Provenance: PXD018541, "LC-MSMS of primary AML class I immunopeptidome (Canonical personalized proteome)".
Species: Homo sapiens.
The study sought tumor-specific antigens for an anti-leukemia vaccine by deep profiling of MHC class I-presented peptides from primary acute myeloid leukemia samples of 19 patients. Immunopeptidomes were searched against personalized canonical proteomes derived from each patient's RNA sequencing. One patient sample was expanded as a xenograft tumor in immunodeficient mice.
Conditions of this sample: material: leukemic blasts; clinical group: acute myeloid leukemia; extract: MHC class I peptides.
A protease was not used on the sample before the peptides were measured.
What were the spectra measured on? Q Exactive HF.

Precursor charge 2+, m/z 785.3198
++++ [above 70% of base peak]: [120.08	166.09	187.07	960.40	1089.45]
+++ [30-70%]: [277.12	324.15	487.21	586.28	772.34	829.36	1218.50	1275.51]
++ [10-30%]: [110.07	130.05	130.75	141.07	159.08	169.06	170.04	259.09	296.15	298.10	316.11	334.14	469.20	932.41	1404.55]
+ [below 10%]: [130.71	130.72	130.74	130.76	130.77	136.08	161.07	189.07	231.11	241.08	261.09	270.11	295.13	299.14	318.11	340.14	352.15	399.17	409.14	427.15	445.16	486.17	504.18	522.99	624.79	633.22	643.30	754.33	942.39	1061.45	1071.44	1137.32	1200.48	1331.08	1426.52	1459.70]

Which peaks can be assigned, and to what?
[(166.09, "y1"), (295.13, "y2"), (352.15, "y3"), (324.15, "b2"), (487.21, "b3"), (586.28, "b4"), (643.30, "b5"), (772.34, "b6"), (829.36, "b7"), (960.40, "b8"), (1089.45, "b9"), (1218.50, "b10"), (1275.51, "b11"), (1404.55, "b12"), (277.12, "y2-H2O"), (334.14, "y3-H2O"), (469.20, "b3-H2O"), (754.33, "b6-H2O"), (942.39, "b8-H2O"), (1071.44, "b9-H2O"), (1200.48, "b10-H2O"), (296.15, "a2"), (932.41, "a8"), (1061.45, "a9"), (159.08, "int GE-CO"), (161.07, "int GM-CO"), (169.06, "int GE-H2O"), (187.07, "int GE"), (189.07, "int GM"), (241.08, "int EE-H2O"), (259.09, "int EE"), (261.09, "int ME"), (298.10, "int EEG-H2O"), (316.11, "int EEG"), (318.11, "int EGM"), (445.16, "int EEGE"), (110.07, "imm. H"), (120.08, "imm. F"), (136.08, "imm. Y")]

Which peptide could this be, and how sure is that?
1. HWYVGEGMEEGEF, probability 99%